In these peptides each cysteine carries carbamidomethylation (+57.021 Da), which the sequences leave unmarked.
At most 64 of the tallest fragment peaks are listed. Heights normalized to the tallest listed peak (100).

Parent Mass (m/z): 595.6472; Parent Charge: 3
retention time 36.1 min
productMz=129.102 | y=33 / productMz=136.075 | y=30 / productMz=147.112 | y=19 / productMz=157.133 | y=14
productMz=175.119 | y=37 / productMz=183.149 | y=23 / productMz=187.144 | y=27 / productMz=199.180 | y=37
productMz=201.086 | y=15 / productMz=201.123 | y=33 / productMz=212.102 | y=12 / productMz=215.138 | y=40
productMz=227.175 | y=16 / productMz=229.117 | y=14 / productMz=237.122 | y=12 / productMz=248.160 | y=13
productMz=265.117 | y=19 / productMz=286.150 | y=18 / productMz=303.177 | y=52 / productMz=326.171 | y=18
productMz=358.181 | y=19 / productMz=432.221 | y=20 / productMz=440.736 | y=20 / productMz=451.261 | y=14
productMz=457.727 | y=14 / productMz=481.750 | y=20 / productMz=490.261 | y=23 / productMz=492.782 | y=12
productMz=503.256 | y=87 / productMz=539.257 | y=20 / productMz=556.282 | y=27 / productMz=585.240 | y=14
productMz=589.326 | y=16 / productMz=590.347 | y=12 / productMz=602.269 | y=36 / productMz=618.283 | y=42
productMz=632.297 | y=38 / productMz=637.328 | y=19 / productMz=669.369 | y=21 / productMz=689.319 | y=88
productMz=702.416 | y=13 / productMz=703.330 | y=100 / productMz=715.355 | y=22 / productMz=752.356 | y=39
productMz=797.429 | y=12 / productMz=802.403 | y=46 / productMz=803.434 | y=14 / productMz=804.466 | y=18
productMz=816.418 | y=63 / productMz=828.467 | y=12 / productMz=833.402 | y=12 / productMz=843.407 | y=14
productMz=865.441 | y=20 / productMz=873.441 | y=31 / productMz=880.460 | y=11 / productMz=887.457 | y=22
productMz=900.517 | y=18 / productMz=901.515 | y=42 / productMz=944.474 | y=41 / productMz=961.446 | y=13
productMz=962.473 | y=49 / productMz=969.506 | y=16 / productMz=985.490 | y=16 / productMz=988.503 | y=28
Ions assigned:
175.119 → y1
303.177 → y2
432.221 → y3
503.256 → y4
632.297 → y5
703.330 → y6
816.418 → y7
887.457 → y8
988.503 → y9
556.282 → b5
669.369 → b6
797.429 → b7
969.506 → b9
286.150 → y2-NH3
539.257 → b5-NH3
880.460 → b8-H2O
440.736 → b8-H2O++
Candidate: KQNANLQTAIAEAEQR
Certainty: near certain
PTMs: none
Calculated monoisotopic mass: 1783.9177 Da
Error: +1.2 ppm
Explained intensity: 35%
Bond coverage: 11 of 15
From protein: Keratin, type II cytoskeletal 2 oral (KRT76, Q01546)
Residues: 420-435
Species: Homo sapiens
Neutral mass: 1783.920 Da

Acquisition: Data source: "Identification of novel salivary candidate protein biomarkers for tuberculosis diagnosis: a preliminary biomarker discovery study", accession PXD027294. The sample originates from Homo sapiens. Sample details: material: saliva. The digestion used trypsin. How were the spectra acquired? On Q Exactive, using HCD.